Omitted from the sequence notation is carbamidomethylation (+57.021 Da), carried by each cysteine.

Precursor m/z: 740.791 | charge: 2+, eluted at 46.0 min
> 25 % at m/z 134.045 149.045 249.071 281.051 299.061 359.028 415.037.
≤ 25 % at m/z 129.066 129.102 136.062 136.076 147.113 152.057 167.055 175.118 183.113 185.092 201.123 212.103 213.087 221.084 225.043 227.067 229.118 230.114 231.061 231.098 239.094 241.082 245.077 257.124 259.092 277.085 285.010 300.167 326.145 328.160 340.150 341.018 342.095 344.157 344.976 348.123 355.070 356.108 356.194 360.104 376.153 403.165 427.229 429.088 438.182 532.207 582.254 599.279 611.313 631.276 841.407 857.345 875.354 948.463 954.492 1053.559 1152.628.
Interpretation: QTNPSAM(ox)EVEEDD
Estimated probability: 99%
Next best: none
Modifications: oxidation on M7
Molecular formula: C57H89N15O29S
Calculated mass: 1479.5671 Da
Matched intensity: 16%
Bond coverage: 6 of 12
Species: Homo sapiens
Cleavage: one end was not made by the enzyme
Stretches of unproven order: Q1-T2, P4-A6, M7-E8, V9-E11
Ion assignments: 134.05 is y(1)+; 249.07 is y(2)+; 230.11 is b(2)+; 344.16 is b(3)+; 599.28 is b(6)+; 875.35 is b(8)+; 231.06 is y(2)-H2O+; 360.10 is y(3)-H2O+; 212.10 is b(2)-H2O+; 213.09 is b(2)-NH3+; 326.15 is b(3)-H2O+; 582.25 is b(6)-NH3+; 857.35 is b(8)-H2O+

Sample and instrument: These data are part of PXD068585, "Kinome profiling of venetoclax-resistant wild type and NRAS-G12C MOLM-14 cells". Taxon: Homo sapiens. Recorded for this sample: strain: MOLM-14; material: cells; genotype: NRAS G12C; extract: multiplexed kinase inhibitor bead enrichment. The protease used was trypsin. For these measurements the instrument was Q Exactive HF and fragmentation was done by HCD.